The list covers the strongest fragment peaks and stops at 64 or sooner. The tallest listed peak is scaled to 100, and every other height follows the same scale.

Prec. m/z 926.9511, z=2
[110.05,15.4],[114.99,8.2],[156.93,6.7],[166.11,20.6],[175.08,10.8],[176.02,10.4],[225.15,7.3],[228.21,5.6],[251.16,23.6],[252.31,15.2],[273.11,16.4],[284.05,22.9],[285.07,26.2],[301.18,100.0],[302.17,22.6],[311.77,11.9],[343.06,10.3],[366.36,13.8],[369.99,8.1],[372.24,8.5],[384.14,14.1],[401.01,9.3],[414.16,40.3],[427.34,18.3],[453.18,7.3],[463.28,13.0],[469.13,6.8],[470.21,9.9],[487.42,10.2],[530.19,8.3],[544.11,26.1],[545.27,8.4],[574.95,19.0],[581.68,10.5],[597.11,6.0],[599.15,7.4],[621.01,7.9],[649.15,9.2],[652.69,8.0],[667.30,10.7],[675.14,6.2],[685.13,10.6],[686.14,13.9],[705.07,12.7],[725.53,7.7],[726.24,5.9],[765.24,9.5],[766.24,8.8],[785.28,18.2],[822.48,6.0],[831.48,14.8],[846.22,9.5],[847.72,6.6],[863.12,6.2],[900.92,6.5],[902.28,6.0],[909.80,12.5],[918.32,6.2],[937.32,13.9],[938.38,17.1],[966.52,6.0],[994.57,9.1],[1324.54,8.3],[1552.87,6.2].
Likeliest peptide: YHLDSSVGGPGPAAGPGGTR (90%)
Mass error: +0.7 ppm | Cleavages seen: 9 of 19 | Residues the ladder does not order: Y1-H2, S5-G8, P10-P12, P16-T19
Interpreted peaks:
[110.05,15.4] (imm(H)),[114.99,8.2] (?),[156.93,6.7] (y1-H2O),[166.11,20.6] (?),[175.08,10.8] (y1),[176.02,10.4] (?),[225.15,7.3] (?),[228.21,5.6] (?),[251.16,23.6] (?),[252.31,15.2] (?),[273.11,16.4] (a2),[284.05,22.9] (?),[285.07,26.2] (?),[301.18,100.0] (b2),[302.17,22.6] (?),[311.77,11.9] (?),[343.06,10.3] (?),[366.36,13.8] (?),[369.99,8.1] (?),[372.24,8.5] (y4-H2O),[384.14,14.1] (?),[401.01,9.3] (?),[414.16,40.3] (b3),[427.34,18.3] (?),[453.18,7.3] (?),[463.28,13.0] (?),[469.13,6.8] (?),[470.21,9.9] (y5-NH3),[487.42,10.2] (y5),[530.19,8.3] (?),[544.11,26.1] (y6),[545.27,8.4] (y6 isotope),[574.95,19.0] (?),[581.68,10.5] (?),[597.11,6.0] (y7-H2O),[599.15,7.4] (b5-NH3),[621.01,7.9] (?),[649.15,9.2] (?),[652.69,8.0] (?),[667.30,10.7] (?),[675.14,6.2] (a6),[685.13,10.6] (b6-H2O),[686.14,13.9] (y8),[705.07,12.7] (?),[725.53,7.7] (?),[726.24,5.9] (?),[765.24,9.5] (y9-H2O),[766.24,8.8] (?),[785.28,18.2] (?),[822.48,6.0] (y10-H2O),[831.48,14.8] (?),[846.22,9.5] (?),[847.72,6.6] (?),[863.12,6.2] (?),[900.92,6.5] (?),[902.28,6.0] (?),[909.80,12.5] (?),[918.32,6.2] (?),[937.32,13.9] (y11),[938.38,17.1] (?),[966.52,6.0] (?),[994.57,9.1] (y12),[1324.54,8.3] (y16),[1552.87,6.2] (y18).

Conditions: Peptides were produced with trypsin as the protease. Mass spectrometer used: Orbitrap Fusion Lumos. The fragment scans are low resolution (about ±0.5 m/z).